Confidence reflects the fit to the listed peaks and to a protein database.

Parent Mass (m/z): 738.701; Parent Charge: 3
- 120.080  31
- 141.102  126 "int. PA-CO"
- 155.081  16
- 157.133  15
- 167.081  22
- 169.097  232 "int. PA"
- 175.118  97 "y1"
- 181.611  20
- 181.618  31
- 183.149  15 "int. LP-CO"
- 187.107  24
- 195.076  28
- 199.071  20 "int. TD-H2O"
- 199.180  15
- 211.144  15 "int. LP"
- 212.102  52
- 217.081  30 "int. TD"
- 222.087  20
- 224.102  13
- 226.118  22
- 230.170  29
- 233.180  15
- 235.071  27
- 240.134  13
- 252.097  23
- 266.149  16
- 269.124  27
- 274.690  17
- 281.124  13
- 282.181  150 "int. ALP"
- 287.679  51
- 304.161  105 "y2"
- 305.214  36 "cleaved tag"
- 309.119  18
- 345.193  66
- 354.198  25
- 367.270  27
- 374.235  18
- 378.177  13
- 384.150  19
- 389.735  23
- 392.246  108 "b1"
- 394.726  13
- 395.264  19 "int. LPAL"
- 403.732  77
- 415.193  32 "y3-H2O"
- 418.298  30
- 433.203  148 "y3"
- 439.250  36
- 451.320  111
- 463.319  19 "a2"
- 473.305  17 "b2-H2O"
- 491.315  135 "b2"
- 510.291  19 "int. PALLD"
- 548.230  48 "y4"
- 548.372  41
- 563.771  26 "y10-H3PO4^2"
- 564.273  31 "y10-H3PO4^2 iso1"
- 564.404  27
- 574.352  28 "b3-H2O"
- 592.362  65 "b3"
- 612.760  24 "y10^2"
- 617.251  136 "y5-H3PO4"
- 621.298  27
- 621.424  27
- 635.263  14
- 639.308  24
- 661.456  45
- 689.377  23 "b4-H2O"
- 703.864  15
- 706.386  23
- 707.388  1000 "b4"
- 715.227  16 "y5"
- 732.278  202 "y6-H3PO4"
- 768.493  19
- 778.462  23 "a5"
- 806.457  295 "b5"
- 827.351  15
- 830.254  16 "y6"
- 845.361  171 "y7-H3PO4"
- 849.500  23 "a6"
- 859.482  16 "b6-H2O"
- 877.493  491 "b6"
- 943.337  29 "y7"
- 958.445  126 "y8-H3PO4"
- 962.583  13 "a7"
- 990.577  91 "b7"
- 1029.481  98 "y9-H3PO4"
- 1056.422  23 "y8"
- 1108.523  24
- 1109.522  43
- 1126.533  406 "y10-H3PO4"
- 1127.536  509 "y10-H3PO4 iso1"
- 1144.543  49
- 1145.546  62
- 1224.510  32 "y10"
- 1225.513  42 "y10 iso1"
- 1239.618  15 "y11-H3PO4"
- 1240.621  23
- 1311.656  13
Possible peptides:
1) [TMTpro]-SVTDVALPALLDS[Phospho]DEER - firm
Modifications: a TMTpro tag on the N-terminus and phosphorylation on S13
Elemental formula: C85[13C]7H154N21[15N]2O37P
Theoretical neutral mass: 2213.0789 Da
Bond coverage: 15 of 16
Source protein: Transmembrane protein 87A (TMEM87A, Q8NBN3)
Location: 528-544
Protein's organism: Homo sapiens
Measured neutral mass: 2213.081 Da
Stretches of unproven order: P8-A9

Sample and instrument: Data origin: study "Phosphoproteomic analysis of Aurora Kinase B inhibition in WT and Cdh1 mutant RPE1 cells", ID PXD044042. The sample analysed here came from Homo sapiens. The digestion used trypsin. The fragmentation method was HCD, and the measurements were made on Orbitrap Eclipse.